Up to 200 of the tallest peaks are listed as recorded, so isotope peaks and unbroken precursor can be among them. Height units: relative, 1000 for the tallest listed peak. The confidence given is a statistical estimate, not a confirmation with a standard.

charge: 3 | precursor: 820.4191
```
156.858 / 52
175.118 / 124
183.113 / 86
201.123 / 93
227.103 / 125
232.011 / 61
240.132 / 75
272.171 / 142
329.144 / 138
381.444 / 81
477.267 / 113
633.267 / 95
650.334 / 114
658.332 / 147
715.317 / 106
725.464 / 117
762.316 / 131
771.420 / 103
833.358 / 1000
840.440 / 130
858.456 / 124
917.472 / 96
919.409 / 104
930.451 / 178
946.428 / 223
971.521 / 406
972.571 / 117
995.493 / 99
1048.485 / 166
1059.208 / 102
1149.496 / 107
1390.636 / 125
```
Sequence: (cam)-MRDVVLSIVNDLTIAESNC(cam)PR (65%)
Peak assignments: {"175.118": "y1", "183.113": "internal-LS-H2O", "201.123": "internal-LS", "272.171": "y2", "329.144": "internal-VND", "477.267": "b8-H2O++", "633.267": "y5", "650.334": "b11++", "658.332": "b5", "762.316": "y6", "771.420": "b6", "833.358": "y7", "840.440": "b7-H2O", "858.456": "b7", "946.428": "y8", "971.521": "b8"}

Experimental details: Derived from Homo sapiens. The protein sample was treated with trypsin for digestion. Acquisition was done on Q Exactive.